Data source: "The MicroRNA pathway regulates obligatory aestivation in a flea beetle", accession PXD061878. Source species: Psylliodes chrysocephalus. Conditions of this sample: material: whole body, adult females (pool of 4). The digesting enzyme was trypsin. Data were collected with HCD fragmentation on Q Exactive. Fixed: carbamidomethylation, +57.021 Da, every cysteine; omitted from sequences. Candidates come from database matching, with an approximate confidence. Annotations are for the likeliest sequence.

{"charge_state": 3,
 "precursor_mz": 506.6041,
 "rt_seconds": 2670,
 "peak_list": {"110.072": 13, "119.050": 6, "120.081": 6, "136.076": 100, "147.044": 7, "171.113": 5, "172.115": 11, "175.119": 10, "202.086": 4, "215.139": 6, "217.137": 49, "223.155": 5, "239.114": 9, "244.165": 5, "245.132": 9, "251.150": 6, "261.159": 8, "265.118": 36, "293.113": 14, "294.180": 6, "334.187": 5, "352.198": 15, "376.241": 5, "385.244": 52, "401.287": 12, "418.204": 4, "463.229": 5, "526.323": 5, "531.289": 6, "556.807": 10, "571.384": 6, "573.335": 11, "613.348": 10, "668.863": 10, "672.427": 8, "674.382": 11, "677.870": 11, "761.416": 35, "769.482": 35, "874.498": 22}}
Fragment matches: Y immonium 136.08 | a2 265.12 | y7 761.42 | y8 874.50 | internal-LTH 352.20 | b2 293.11 | H immonium 110.07 | y3 401.29 | y12++ 677.87 | y6 674.38 | y5 573.34 | y11++ 613.35 | y10++ 556.81 | y1 175.12 | y12-H2O++ 668.86 | internal-TH 239.11 | internal-LT 215.14 | internal-HL 251.15 | internal-LTH-H2O 334.19 | internal-HL-CO 223.16
Proposed peptide: YELTHLSTGDLLR, probability 99%
PTMs: none
Theoretical neutral mass: 1516.7886 Da
Share of listed intensity explained: 59%
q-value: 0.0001
Protein match: Adenylate kinase (PSYICH_LOCUS9274, A0A9P0GFB1)
Position in protein: 158-170
Order taken from the database: T4-H5, G9-D10